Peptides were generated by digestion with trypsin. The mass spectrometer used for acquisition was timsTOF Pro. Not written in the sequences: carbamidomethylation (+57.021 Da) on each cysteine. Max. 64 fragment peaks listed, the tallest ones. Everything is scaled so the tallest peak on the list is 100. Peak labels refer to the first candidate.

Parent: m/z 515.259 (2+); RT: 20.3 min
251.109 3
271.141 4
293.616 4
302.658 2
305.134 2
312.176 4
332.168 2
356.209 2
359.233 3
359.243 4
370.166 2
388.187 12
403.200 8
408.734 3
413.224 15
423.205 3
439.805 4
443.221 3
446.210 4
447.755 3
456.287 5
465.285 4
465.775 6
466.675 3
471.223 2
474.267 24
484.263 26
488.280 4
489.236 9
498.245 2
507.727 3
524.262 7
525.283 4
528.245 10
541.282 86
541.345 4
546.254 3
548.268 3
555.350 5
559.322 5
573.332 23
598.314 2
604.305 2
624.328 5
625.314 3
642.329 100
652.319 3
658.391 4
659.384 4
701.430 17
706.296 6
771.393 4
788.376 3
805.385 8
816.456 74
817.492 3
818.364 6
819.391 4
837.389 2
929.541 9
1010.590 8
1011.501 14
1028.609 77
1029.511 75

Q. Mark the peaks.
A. y5(2+) at 271.141, y2 at 312.176, b3 at 388.187, y7(2+) at 403.200, y3 at 413.224, b4-18 at 471.223, y4 at 484.263, b4 at 489.236, y5-17 at 524.262, b5-18 at 528.245, y5 at 541.282, b5 at 546.254, y6-18 at 624.328, y6-17 at 625.314, y6 at 642.329, y7-17 at 788.376, y7 at 805.385, b8-18 at 837.389, precursor at 1029.511

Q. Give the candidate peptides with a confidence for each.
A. {"(pyro)-QLYTGATHR": "near certain, 99%"}
Probably mixed in: VIDKVDALR [z=2] - y4 at 474.267, b5 at 555.350, y5 at 573.332, y6 at 701.430, y7 at 816.456, y8 at 929.541